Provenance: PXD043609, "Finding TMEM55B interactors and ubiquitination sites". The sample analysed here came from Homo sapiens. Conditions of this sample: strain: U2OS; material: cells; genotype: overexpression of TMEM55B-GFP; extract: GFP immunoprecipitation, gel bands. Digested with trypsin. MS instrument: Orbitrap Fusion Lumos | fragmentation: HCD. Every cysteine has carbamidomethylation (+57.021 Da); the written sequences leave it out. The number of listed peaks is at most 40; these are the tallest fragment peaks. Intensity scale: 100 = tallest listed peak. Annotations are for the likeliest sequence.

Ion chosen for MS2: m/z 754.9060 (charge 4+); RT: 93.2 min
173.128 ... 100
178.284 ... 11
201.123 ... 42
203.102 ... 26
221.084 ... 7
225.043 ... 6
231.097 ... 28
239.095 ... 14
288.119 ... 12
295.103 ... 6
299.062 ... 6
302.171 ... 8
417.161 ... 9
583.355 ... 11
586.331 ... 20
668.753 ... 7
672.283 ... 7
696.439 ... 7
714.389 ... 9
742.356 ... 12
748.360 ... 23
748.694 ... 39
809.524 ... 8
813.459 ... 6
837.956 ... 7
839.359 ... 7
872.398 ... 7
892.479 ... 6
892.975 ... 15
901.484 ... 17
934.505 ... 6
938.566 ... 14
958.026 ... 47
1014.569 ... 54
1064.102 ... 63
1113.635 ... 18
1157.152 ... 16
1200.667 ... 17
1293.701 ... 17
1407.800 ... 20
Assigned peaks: 583.355 y5 | 696.439 y6 +L | 809.524 y7 +L | 938.566 y8 +E | 1407.800 y12 | 901.484 y15 2+ +QEH | 958.026 y16 2+ +L | 1014.569 y17 2+ +L | 1064.102 y18 2+ +V | 1113.635 y19 2+ +V | 1157.152 y20 2+ +S | 1200.667 y21 2+ +S | 1293.701 y23 2+ +GE | 201.123 b2 +TV | 302.171 b3 +T | 892.479 y15-H2O 2+ | 892.975 y15-NH3 2+ | 872.398 b9-H2O | 173.128 a2 | 203.102 int(TE-CO) | 231.097 int(TE) | 288.119 int(TEG) | 417.161 int(TEGE)
Leading candidate: TVTEGESSVVLLQEHPCLVELLSHVLK
Confidence: firm, 99%
PTMs: only the fixed ones; Monoisotopic mass: 3015.5951 Da; Explained intensity: 74%; Bonds covered: 15 of 26; Source protein: Integrator complex assembly factor BRAT1 (BRAT1, Q6PJG6); Protein's organism: Homo sapiens; Residues the ladder does not order: T1-V2, G5-E6, Q13-H15, P16-V19, S23-K27